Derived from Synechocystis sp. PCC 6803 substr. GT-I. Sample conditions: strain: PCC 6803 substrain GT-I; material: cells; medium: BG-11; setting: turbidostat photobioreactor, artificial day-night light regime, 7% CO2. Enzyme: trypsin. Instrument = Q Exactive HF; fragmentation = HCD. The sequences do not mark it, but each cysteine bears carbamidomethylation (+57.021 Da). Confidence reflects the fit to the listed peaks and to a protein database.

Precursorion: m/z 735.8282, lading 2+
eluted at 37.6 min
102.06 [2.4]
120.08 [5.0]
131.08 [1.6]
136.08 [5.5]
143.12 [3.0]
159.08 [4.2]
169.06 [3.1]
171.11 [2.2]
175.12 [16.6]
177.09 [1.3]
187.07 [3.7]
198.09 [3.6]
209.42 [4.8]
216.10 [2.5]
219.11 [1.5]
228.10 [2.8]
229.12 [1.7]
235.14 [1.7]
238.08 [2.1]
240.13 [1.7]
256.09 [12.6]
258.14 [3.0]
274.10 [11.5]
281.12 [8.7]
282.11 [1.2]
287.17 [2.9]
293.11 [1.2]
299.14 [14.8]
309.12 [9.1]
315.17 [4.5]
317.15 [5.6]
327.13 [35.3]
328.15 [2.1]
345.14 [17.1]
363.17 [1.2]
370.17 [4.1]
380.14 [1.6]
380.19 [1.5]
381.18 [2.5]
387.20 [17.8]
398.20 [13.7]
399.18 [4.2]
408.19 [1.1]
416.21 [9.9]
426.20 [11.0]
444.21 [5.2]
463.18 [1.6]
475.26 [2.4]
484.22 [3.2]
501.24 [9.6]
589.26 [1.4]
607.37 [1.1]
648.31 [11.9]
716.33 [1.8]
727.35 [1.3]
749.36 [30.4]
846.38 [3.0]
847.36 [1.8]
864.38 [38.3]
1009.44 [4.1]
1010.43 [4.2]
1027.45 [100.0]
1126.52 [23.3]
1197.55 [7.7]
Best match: EGSAVYDTFNPDR (confidence 0.99)
PTMs: none; Chemical formula: C63H91N17O24; Error: -0.3 ppm; Bond coverage: 10 of 12; Source protein: UDP-glucose 6-dehydrogenase (slr1299, P72834); Taxon: Synechocystis sp.; Observed mass: 1469.642 Da; Residues the ladder does not order: E1-G2, P11-D12
Fragment annotation:
- a1, 102.06
- F immonium, 120.08
- Y immonium, 136.08
- AV-CO internal, 143.12
- a2, 159.08
- b2-H2O, 169.06
- AV internal, 171.11
- y1, 175.12
- b2, 187.07
- GSA-H2O internal, 198.09
- GSA internal, 216.10
- SAV-H2O internal, 240.13
- b3-H2O, 256.09
- SAV internal, 258.14
- b3, 274.10
- GSAV internal, 315.17
- a4, 317.15
- b4-H2O, 327.13
- b4, 345.14
- TFN internal, 363.17
- y3-NH3, 370.17
- YDT internal, 380.14
- y3, 387.20
- a5, 416.21
- b5-H2O, 426.20
- b5, 444.21
- y4-NH3, 484.22
- y4, 501.24
- b6-H2O, 589.26
- y5, 648.31
- y6, 749.36
- y7-H2O, 846.38
- y7-NH3, 847.36
- y7, 864.38
- y8-H2O, 1009.44
- y8-NH3, 1010.43
- y8, 1027.45
- y9, 1126.52
- y10, 1197.55